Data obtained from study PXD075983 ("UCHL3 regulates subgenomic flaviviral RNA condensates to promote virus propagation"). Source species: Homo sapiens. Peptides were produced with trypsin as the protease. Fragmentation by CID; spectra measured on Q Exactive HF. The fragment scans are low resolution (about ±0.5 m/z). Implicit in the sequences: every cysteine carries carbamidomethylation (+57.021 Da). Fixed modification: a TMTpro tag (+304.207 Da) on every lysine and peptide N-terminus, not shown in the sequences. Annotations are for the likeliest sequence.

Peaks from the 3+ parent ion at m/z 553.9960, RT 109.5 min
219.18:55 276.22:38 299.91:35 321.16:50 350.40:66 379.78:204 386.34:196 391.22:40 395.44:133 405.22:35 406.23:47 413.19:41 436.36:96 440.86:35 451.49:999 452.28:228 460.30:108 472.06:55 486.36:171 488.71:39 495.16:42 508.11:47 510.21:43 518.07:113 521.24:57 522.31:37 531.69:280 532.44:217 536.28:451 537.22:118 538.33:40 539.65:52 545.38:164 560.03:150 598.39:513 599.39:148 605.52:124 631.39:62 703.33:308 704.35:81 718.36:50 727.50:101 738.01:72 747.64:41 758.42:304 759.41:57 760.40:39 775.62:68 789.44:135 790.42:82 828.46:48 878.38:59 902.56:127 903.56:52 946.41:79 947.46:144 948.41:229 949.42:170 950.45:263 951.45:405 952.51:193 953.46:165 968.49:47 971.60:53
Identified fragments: [(598.39, "y2"), (758.42, "y3"), (379.78, "y3++"), (436.36, "y4++"), (631.39, "b4"), (718.36, "b5"), (789.44, "b6"), (395.44, "b6++"), (902.56, "b7"), (531.69, "b8++"), (605.52, "b9++"), (386.34, "b6-H2O++"), (451.49, "y1 or b7++"), (599.39, "y2 13C"), (759.41, "y3 13C"), (790.42, "b6 13C"), (903.56, "b7 13C")]
Top hit: GLGVSALCFK
Estimated probability: 99%
Molecular formula: C63[13C]14H128N14[15N]4O19S; Calculated monoisotopic mass: 1658.9675 Da; Error: -0.8 ppm; Explained intensity: 41%; Bond coverage: 6 of 9; Protein's organism: Homo sapiens; Neutral mass: 1658.966 Da; Order not fixed by the main ion series: G1-V4